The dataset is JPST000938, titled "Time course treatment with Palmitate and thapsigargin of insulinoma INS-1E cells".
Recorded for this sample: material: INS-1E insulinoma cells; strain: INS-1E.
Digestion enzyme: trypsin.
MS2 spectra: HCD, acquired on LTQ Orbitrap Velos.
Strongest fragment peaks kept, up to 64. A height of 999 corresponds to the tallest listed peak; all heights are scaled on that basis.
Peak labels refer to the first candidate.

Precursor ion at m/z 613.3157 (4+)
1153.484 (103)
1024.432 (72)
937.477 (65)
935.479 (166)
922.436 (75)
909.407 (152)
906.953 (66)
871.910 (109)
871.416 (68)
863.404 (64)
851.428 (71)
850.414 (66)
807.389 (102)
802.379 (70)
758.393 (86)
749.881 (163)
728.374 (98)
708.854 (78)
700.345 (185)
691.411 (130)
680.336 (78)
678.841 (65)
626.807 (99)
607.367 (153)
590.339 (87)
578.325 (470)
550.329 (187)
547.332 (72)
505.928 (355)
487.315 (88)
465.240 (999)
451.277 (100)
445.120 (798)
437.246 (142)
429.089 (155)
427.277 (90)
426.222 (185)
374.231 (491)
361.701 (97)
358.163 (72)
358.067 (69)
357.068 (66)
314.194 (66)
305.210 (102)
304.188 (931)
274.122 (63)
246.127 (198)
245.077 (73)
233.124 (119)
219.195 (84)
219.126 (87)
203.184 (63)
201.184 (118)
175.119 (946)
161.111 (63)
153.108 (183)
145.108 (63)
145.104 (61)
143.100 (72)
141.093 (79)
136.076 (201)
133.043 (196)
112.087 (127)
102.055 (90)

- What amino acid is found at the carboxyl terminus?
  R, arginine.

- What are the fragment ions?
  175.119 is y(1) +R; 607.367 is y(4) +YIR; 304.188 is y(4)^2+; 361.701 is y(5)^2+ +D; 426.222 is y(6)^2+ +E; 708.854 is y(10)^2+; 758.393 is y(11)^2+ +V; 505.928 is y(11)^3+; 465.240 is b(1) +[iTRAQ8plex]-C[Carbamidomethyl]; 578.325 is b(2) +L; 691.411 is b(3) +L; 935.479 is b(5) +ED; 314.194 is y(2)-NH3; 427.277 is y(3)-NH3; 590.339 is y(4)-NH3; 626.807 is y(9)-NH3^2+; 700.345 is y(10)-NH3^2+; 749.881 is y(11)-NH3^2+; 807.389 is y(12)-NH3^2+; 871.416 is y(13)-H2O^2+; 871.910 is y(13)-NH3^2+; 437.246 is a(1); 550.329 is a(2); 245.077 is int ED; 358.163 is int LED; 102.055 is E immonium; 112.087 is R-NH3 immonium; 133.043 is C(cam) immonium; 136.076 is Y immonium; 305.210 is whole tag

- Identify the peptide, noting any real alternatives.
  [iTRAQ8plex]-C[Carbamidomethyl]LLEDVFFRDEDYIRR
Conf.: 0.99
Competing matches: none found